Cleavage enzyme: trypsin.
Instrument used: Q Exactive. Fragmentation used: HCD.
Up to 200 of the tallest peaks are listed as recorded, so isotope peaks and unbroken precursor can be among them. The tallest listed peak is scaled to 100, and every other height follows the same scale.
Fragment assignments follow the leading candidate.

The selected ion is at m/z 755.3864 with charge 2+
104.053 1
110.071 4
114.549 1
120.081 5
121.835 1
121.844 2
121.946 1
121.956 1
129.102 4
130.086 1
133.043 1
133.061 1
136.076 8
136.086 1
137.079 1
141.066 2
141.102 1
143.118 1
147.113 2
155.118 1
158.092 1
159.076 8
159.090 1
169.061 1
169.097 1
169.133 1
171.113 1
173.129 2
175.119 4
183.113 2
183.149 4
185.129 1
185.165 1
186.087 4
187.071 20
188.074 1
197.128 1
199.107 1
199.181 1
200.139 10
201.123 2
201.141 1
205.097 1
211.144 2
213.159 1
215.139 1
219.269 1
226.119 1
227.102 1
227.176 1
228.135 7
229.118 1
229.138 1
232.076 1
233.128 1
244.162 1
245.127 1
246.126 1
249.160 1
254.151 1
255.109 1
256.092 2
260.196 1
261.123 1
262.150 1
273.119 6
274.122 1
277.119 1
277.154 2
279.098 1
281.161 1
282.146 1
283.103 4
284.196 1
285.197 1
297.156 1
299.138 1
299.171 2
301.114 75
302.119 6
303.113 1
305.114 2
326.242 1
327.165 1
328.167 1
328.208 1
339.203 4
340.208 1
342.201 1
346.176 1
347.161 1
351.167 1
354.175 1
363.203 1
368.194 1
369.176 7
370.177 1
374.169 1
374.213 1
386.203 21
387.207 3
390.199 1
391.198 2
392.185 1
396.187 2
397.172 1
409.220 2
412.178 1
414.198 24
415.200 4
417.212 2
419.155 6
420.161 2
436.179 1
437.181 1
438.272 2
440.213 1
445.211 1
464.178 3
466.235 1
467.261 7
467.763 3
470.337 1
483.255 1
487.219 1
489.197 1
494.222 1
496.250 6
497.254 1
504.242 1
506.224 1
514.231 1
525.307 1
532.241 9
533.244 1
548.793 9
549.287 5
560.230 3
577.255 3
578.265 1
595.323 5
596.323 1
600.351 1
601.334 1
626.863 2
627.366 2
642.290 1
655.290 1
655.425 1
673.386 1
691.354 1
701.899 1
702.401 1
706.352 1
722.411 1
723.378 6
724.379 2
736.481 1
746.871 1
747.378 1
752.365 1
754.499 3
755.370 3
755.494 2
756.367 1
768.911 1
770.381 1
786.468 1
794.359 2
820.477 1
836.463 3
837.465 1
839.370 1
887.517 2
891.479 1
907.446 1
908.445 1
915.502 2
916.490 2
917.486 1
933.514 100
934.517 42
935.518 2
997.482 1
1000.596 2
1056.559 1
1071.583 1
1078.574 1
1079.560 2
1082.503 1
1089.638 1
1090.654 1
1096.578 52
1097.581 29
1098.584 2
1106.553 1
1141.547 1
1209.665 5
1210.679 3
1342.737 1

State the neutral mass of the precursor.
Take the m/z, subtract 1.00728, multiply what remains by 2, and you get 1508.758 Da.

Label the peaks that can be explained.
ion	m/z
y1	175.119
y2	262.150
y3	409.220
y4	496.250
y5	595.323
y6	723.378
y7	836.463
y8	933.514
y8++	467.261
y9	1096.578
y9++	548.793
y10	1209.665
b2	187.071
b3	301.114
b4	414.198
b5	577.255
y1-NH3	158.092
y2-NH3	245.127
y6-NH3	706.352
y8-H2O	915.502
y8-NH3	916.490
y9-H2O	1078.574
y9-NH3	1079.560
b2-H2O	169.061
b3-H2O	283.103
b4-H2O	396.187
b4-NH3	397.172
b5-NH3	560.230
a2	159.076
a3	273.119
a4	386.203
parent-NH3++	746.871
internal PI-CO	183.149
internal AN	186.087
internal NI-CO	200.139
internal PI	211.144
internal NI	228.135
internal YP-CO	233.128
internal IY-CO	249.160
internal YP	261.123
internal IY	277.154
internal ANI	299.171
internal PIQ	339.203
internal NIY	391.198
internal PIQV	438.272
Imm-F	120.081
Imm-Y	136.076
Imm-Y 13C	137.079
b2 13C	188.074
internal NI-CO 13C	201.141
internal NI 13C	229.138
a3 13C	274.122
b3 13C	302.119
internal PIQ 13C	340.208
a4 13C	387.207
b4 13C	415.200
y8++ 13C	467.763
y4 13C	497.254
y5 13C	596.323
y6 13C	724.379
parent-NH3++ 13C	747.378
y7 13C	837.465
y8-NH3 13C	917.486
y8 13C	934.517
y8 13C2	935.518
y9 13C	1097.581
y9 13C2	1098.584
y10 13C	1210.679

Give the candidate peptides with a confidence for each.
DANIYPIQVSFSR
Conf.: 0.99
Close rivals: none found

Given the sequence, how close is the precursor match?
The calculated m/z comes out at 755.3884, for an error of -2.7 ppm.

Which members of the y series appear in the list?
y1, y2, y3, y4, y5, y6, y7, y8, y9 and y10.

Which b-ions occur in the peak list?
b2, b3, b4 and b5.

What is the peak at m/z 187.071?
The signal at m/z 187.071 corresponds to b2, namely the first 2 residues (DA), charge 1+.